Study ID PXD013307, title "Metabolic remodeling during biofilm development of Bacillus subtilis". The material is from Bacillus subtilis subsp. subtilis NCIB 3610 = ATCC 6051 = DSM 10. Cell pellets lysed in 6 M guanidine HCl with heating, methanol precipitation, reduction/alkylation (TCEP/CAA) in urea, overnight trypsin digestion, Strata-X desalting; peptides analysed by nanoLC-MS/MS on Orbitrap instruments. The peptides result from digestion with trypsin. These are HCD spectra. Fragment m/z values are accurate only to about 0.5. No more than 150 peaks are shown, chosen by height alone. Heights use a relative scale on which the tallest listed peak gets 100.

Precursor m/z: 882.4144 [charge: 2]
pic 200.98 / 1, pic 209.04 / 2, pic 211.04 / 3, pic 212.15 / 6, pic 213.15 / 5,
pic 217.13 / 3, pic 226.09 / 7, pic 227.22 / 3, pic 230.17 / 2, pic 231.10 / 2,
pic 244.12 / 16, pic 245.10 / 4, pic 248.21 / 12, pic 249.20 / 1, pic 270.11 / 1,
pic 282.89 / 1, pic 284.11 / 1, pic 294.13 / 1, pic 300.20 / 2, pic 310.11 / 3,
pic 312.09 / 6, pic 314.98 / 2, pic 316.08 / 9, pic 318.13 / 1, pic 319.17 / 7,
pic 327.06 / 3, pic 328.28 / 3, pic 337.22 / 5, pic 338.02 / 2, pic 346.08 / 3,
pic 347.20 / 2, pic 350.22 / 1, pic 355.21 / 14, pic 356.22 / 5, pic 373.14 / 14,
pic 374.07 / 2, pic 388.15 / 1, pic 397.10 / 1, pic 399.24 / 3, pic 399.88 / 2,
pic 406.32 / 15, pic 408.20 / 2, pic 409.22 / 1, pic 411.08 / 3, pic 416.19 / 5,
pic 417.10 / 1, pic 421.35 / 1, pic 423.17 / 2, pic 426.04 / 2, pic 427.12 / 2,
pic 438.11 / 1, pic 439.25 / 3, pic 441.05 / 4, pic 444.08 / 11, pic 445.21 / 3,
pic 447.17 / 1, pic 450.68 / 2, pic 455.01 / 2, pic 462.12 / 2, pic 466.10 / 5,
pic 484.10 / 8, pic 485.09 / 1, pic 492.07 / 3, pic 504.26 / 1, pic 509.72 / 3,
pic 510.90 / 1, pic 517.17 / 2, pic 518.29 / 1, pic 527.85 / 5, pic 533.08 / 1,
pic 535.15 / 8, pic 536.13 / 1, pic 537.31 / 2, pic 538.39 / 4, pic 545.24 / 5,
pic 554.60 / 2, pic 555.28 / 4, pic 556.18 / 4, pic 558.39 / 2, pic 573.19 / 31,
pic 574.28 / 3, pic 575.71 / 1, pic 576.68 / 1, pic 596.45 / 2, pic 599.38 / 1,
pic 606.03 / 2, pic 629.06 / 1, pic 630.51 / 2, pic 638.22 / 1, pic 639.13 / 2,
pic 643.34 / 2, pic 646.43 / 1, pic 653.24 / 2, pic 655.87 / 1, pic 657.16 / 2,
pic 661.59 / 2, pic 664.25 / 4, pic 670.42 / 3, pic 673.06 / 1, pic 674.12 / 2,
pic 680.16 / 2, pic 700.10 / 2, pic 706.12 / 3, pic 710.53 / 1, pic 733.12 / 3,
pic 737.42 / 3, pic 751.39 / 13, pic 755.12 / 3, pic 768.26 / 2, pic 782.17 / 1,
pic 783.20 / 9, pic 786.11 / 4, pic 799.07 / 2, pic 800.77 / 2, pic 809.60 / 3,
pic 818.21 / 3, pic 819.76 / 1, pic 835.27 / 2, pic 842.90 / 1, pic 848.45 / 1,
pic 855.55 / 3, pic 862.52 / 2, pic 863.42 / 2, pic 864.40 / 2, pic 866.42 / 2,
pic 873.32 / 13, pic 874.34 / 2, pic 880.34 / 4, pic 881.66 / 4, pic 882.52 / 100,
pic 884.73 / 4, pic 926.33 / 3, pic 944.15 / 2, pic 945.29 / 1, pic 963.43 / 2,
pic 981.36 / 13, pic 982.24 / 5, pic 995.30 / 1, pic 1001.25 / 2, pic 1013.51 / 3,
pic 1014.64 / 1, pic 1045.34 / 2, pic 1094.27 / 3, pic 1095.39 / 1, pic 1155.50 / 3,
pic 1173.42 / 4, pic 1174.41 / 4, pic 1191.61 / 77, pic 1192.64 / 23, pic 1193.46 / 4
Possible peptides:
#1 KDEAEPITESEESATK	0.99
Modified residues: none
Precursor mass error: +1.9 ppm
Backbone bonds with an ion: 13 of 15
Source protein: Uncharacterized lipoprotein YdeJ (ydeJ, P96667)
Neutral mass: 1762.814 Da
Peak labels: 1191.61 (y11), 573.19 (b5), 1192.64 (y11 13C), 244.12 (b2), 406.32 (y4), 373.14 (b3), 355.21 (b3-H2O), 981.36 (y9), 873.32 (precursor-H2O++), 751.39 (y7), 248.21 (y2), 444.08 (b4), 783.20 (b7), 535.15 (y5), 226.09 (b2-H2O), 319.17 (y3), 545.24 (a5), 982.24 (y9 13C), 416.19 (a4), 880.34 (y8), 555.28 (b5-H2O), 664.25 (y6), 445.21 (b4 13C), 574.28 (b5 13C), 1013.51 (b9), 670.42 (b6), 866.42 (b8-H2O), 427.12 (b4-NH3), 963.43 (y9-H2O), 230.17 (y2-H2O), 374.07 (b3 13C), 653.24 (b6-NH3), 536.13 (y5 13C), 1014.64 (b9 13C)